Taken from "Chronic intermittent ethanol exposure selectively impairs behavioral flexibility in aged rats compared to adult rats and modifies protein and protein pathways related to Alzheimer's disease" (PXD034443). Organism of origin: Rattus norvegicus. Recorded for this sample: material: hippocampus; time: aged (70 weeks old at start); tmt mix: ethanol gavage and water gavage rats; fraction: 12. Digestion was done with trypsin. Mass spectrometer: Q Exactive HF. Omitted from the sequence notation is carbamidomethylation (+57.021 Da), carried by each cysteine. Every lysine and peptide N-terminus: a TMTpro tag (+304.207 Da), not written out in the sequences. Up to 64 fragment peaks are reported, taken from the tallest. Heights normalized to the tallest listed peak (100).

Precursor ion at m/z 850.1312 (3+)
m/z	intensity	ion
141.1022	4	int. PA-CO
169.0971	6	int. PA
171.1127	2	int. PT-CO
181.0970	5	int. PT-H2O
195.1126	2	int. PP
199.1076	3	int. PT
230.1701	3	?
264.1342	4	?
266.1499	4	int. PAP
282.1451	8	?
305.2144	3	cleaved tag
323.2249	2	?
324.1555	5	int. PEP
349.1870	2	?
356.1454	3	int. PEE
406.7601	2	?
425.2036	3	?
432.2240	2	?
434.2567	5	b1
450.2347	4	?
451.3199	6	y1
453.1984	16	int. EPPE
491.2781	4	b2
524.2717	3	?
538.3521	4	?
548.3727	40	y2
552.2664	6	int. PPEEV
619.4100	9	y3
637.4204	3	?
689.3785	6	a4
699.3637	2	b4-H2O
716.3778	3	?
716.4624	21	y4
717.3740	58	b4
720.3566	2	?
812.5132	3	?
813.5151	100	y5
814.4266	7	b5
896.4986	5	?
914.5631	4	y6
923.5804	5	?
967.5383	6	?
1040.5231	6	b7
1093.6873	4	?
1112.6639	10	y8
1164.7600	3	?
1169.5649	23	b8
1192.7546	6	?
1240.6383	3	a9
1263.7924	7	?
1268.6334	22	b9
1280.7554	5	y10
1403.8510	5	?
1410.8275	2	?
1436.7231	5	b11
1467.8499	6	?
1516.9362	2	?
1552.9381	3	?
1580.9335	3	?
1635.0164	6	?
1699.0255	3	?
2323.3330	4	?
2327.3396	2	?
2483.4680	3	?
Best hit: EGPEPPEEVPAPTTPPAPK 0.99
PTMs: only the fixed ones
Precursor mass error: +0.0 ppm
Explained intensity: 76%
Bonds covered: 14 of 18
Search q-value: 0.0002
Precursor neutral mass: 2547.372 Da
Probable second peptide in the scan: KADIGVAM(+15.99)GIAGSDVSK (3+, m/z 849.83): y2 (538.3521) | y3 (637.4204) | y6 (896.4986) | b3 (923.5804) | y7 (967.5383) | b5 (1093.6873) | b6 (1192.7546) | b7 (1263.7924) | b8 (1410.8275) | b9 (1467.8499) | b10 (1580.9335)